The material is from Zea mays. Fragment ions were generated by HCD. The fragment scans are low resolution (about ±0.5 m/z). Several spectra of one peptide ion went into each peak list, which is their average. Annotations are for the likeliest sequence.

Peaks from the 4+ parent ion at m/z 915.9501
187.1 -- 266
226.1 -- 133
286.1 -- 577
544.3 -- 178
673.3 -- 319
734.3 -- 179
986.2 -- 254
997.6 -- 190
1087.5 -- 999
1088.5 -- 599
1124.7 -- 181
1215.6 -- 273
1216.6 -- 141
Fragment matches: {"b2": 286.1, "y11^2": 544.3, "y7": 673.3, "b6": 734.3, "y11": 1087.5, "y11 isotope": 1088.5, "y21^2": 1124.7, "y12": 1215.6, "y12 isotope": 1216.6}
First choice: VWAETFYAMAENNVM[Oxidation]FEGILLKPSMVTPGAEAK
ID confidence: 40%
Other contenders: VWAETFYAM[Oxidation]AENNVMFEGILLKPSMVTPGAEAK 20%; other 40%
These differ only in where the modification sits.